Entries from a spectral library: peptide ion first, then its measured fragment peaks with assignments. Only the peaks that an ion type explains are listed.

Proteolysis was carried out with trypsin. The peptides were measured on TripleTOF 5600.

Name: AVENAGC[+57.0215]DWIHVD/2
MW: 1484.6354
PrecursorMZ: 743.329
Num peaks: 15
143.12 117 a2
171.11 85 b2
333.09 53 GC[+57.0215]D internal
370.18 350 y3
483.25 85 y4
485.23 215 b5
669.33 118 y5
734.82 97 parent-NH3^2
784.35 123 y6
944.41 64 y7
1001.41 245 y8
1072.46 127 y9
1297.52 33 y11-H2O
1315.55 85 y11
1485.64 999 parent
P(correct): 90%

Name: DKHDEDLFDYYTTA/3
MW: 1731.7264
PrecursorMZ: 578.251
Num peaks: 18
110.07 176 immonium H
120.08 764 immonium F
136.07 999 immonium Y
191.10 591 y2
263.10 352 FD internal
360.10 235 DED internal
496.21 294 b4
625.26 411 b5
639.77 294 b10^2
721.30 207 b11^2
740.29 249 b6
762.82 176 b12-H2O^2
771.82 176 b12^2
835.35 117 b7-H2O
853.37 235 b7
1000.44 235 b8
1115.46 352 b9
1278.52 176 b10
P(correct): 99%

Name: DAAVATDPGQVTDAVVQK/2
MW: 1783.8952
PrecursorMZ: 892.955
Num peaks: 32
101.07 30 immonium Q
159.08 44 a2
171.11 30 AV internal
187.07 44 b2
230.11 44 a3
258.11 254 b3
357.18 364 b4
374.24 119 y3
382.21 59 PGQV internal
400.22 59 a5
428.21 133 b5
511.26 89 b6-H2O
529.26 59 b6
544.35 133 y5
626.28 133 b7-H2O
644.30 163 b7
659.37 59 y6
760.42 104 y7
791.41 59 y16-NH3^2
926.41 89 b10
987.54 59 y9
1025.49 44 b11
1044.58 59 y10
1124.61 59 y11-NH3
1141.62 999 y11
1256.65 224 y12
1312.58 30 b14
1357.67 209 y13
1411.70 44 y14-NH3
1428.76 252 y14
1638.79 30 b17
1784.90 977 parent
P(correct): 99%

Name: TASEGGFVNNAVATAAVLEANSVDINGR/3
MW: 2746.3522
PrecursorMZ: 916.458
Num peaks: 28
228.13 43 IN internal
232.14 130 y2
346.18 332 y3
574.29 729 y5
673.36 210 y6
731.34 224 b8-H2O
760.40 412 y7
857.41 132 y8-NH3
874.43 651 y8
910.45 130 parent-H2O^3
910.77 130 parent-NH3^3
928.45 166 y9-NH3
945.47 407 y9
1030.44 124 b11-H2O
1048.47 107 b11
1056.49 72 y10-H2O
1057.48 159 y10-NH3
1074.51 999 y10
1147.53 108 b12
1170.59 210 y11-NH3
1187.60 637 y11
1286.67 189 y12
1319.65 43 b14
1443.71 49 b16-H2O
1529.77 22 y15
1560.77 198 b17
1655.83 43 b18-H2O
1673.84 43 b18
P(correct): 99%

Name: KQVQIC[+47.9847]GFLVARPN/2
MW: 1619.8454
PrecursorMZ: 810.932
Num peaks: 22
120.08 44 immonium F
213.09 66 y2-NH3
230.11 426 y2
240.13 66 b2-NH3
356.23 279 b3
369.19 132 y3-NH3
386.22 510 y3
440.22 147 y4-NH3
457.25 999 y4
467.26 206 b4-NH3
484.29 150 b4
556.32 418 y5
597.38 685 b5
669.40 360 y6
802.42 162 parent-NH3^2
816.47 185 y7
873.50 230 y8
952.45 193 b8
1024.50 235 y9
1065.55 110 b9
1164.61 230 b10
1391.77 88 b12
P(correct): 90%